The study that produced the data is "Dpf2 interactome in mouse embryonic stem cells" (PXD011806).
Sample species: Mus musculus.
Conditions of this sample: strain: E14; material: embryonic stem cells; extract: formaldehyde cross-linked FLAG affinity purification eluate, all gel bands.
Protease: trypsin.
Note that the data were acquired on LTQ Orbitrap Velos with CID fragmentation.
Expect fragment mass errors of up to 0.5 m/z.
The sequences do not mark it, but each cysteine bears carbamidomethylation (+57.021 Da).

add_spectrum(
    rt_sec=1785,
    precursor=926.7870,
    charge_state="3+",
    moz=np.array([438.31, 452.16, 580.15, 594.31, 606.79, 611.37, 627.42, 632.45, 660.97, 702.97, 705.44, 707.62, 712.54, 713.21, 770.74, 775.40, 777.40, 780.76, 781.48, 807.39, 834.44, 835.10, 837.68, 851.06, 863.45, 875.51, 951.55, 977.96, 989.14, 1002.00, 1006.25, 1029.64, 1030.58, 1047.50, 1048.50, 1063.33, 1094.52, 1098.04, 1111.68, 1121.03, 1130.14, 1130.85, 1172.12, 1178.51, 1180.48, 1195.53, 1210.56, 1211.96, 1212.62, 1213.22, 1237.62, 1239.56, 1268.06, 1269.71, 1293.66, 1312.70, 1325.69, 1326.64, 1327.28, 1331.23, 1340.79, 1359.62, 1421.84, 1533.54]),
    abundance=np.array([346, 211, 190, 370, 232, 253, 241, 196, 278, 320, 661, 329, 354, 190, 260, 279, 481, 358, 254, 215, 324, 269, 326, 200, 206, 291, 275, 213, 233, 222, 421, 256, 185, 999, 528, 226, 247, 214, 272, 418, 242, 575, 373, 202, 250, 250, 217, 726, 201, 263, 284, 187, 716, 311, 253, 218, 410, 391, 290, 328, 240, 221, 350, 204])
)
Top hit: KDLYANTVLSGGTTM[+15.9949]YPGIADRM[+31.9898]QK - low; KDLYANTVLSGGTTM[+15.9949]YPGLADRM[+31.9898]QK - low
These differ only by I and L, which have the same mass.
Marked peaks, assuming the first: 438.31 = y3; 594.31 = y4; 660.97 = b13++; 705.44 = b6; 780.76 = y13++; 781.48 = b22+++; 837.68 = y15++; 875.51 = y7-H2O; 1029.64 = y9-H2O; 1030.58 = y9-H2O iso1; 1047.50 = y9; 1048.50 = y9 iso1; 1094.52 = y20++; 1130.14 = y21++; 1210.56 = y10; 1211.96 = y22++; 1268.06 = y23++; 1325.69 = y24++; 1421.84 = b14